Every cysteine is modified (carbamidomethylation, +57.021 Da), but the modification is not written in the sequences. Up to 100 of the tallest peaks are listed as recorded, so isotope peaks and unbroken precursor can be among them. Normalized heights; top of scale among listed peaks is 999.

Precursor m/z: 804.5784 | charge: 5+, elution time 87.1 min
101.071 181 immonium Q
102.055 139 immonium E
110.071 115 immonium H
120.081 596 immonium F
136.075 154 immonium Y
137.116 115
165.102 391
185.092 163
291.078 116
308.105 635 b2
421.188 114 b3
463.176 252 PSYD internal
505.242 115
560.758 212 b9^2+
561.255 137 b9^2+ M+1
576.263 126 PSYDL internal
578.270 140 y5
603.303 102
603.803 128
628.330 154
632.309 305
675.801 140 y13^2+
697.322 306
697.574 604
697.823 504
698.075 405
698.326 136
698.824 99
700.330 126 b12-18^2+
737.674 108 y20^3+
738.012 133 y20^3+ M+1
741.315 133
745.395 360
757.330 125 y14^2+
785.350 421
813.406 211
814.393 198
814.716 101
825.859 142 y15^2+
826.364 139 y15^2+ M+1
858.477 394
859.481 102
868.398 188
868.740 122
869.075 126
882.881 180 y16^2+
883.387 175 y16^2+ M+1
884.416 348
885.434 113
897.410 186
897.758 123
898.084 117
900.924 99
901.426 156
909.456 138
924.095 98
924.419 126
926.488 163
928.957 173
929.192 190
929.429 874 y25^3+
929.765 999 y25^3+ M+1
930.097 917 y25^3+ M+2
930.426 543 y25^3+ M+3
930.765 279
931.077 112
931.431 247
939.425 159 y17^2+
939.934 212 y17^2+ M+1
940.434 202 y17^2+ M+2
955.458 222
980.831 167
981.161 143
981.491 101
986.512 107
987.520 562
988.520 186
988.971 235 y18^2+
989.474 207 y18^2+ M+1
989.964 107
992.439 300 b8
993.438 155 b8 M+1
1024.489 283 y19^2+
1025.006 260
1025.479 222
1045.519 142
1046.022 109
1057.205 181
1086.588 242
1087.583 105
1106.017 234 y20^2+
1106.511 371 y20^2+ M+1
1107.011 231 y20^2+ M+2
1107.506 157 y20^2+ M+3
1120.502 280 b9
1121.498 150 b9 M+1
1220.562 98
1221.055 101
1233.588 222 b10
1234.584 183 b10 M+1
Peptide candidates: {"FCIGQKEEQLPSYDLYAVINHYGGMIGGHYTACAR": "secure, 99%"}
Monoisotopic mass: 4017.8600 Da; Protein match: Ubiquitin carboxyl-terminal hydrolase 19 (USP19, O94966); Order not shown by the fragments: F1-C2, G4-E8, P11-L15, G23-Y30, T31-R35

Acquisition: The sample under study is from Homo sapiens. Recorded for this sample: extract: whole proteome; method: triplex SILAC (light/medium/heavy), basic reversed-phase fractionation, Q Exactive; silac mix: light lenalidomide 1 uM, medium lenalidomide 10 uM, heavy DMSO; fraction: 10. The proteins were cleaved with trypsin. Fragmented by HCD.